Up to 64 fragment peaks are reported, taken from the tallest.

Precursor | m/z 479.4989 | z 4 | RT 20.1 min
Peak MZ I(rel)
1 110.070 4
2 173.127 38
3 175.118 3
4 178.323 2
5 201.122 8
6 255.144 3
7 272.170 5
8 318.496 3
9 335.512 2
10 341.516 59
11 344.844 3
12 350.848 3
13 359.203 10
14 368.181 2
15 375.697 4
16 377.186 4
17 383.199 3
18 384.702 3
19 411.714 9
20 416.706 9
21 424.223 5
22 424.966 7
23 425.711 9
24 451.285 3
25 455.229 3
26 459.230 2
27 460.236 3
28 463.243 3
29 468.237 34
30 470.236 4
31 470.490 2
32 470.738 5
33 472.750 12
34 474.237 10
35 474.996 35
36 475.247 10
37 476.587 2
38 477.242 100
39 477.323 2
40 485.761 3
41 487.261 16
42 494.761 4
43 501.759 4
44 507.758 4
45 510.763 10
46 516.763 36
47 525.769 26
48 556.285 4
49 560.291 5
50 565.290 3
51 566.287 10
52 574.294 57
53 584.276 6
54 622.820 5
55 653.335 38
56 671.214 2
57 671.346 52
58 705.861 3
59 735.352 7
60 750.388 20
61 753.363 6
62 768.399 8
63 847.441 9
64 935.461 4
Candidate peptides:
#1 SISSHRPTSPPPPSQSPR (0.50)
#2 SLSSHRPTSPPPPSQSPR (0.50)
Observed mass: 1913.966 Da
Fragment matches for the leading candidate: 477.242 -> b9++; 574.294 -> y5+; 671.346 -> y6+; 653.335 -> y6-H2O+; 173.127 -> a2+; 516.763 -> b10-H2O++; 474.996 -> p-H2O++++; 468.237 -> b9-H2O++; 525.769 -> b10++; 750.388 -> y7-H2O+; 487.261 -> y4+; 472.750 -> y9-H2O++; 475.247 -> p-NH3++++; 359.203 -> y3+; 847.441 -> y8-H2O+; 768.399 -> y7+; 201.122 -> b2+; 424.223 -> y8-H2O++; 272.170 -> y2+; 622.820 -> b12++; 556.285 -> y5-H2O+; 375.697 -> y7-H2O++; 935.461 -> b9-H2O+; 470.236 -> y4-NH3+; 110.070 -> Imm-H; 350.848 -> b10+++; 565.290 -> b11-H2O++; 255.144 -> y2-NH3+; 705.861 -> b14-H2O++; 175.118 -> y1+; 384.702 -> y7++; 383.199 -> b7++; 318.496 -> b9+++

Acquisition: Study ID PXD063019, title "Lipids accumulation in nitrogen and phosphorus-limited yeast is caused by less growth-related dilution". Species in the dataset: Yarrowia lipolytica and Rhodotorula toruloides. Conditions of this sample: strain: IFO0880; material: cells; method: label-free data-dependent acquisition, Orbitrap Fusion Lumos. Enzymatic digestion was performed using trypsin. Fragmentation was carried out by HCD.